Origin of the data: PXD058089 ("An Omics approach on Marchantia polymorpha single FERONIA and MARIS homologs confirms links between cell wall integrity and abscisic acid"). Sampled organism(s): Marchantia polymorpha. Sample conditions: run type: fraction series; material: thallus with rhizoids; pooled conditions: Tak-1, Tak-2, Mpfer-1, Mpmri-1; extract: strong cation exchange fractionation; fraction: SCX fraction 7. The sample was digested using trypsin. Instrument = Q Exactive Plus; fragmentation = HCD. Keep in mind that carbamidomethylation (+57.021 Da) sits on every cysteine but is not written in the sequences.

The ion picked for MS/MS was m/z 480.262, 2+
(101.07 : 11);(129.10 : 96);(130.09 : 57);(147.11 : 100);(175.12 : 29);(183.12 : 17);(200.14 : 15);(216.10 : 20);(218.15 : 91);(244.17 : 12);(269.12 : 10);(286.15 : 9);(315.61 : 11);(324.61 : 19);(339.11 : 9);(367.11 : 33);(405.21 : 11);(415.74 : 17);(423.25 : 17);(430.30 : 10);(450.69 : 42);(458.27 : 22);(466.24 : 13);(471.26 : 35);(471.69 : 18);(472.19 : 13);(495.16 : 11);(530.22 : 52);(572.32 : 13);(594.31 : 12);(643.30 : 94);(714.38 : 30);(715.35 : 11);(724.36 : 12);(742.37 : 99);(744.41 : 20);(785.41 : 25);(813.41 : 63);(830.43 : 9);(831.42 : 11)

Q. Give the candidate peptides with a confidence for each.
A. EREDLVAK - secure, 99%

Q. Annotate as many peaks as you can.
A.
147.11,y1
218.15,y2
430.30,y4
415.74,y7^2+
286.15,b2
530.22,b4
643.30,b5
742.37,b6
813.41,b7
129.10,y1-18
130.09,y1-17
200.14,y2-18
269.12,b2-17
724.36,b6-18
714.38,a6
785.41,a7
471.26,prec-18^2+

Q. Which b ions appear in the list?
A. b2, b4, b5, b6 and b7.

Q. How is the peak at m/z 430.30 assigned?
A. m/z 430.30 is due to y4, that is, the last 4 residues (LVAK), charge 1+.